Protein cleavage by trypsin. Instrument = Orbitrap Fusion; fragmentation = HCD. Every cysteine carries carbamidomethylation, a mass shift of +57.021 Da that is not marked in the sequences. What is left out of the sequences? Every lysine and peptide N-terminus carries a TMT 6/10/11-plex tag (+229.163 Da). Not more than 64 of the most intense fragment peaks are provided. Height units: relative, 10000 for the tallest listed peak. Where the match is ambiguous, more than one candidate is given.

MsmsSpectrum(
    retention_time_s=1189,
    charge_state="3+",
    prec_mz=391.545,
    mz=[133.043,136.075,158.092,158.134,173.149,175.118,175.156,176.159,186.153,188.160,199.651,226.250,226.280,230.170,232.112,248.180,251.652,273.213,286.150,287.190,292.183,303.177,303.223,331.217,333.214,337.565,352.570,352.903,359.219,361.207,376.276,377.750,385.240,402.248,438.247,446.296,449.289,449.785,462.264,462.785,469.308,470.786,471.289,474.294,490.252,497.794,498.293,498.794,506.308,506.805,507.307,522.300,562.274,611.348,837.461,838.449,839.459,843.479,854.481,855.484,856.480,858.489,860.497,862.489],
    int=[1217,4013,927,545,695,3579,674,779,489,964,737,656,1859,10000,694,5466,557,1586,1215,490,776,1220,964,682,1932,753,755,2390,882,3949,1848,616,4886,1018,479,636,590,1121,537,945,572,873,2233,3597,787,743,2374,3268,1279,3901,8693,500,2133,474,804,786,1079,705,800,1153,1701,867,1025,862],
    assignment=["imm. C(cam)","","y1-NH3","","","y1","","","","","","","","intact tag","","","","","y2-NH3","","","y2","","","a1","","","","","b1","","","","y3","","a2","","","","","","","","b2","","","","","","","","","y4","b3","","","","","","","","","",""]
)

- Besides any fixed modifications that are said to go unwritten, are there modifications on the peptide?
  Modifications to report: none.

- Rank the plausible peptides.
  MLHCVQR
Match confidence: very high

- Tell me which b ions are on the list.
  b1, b2 and b3.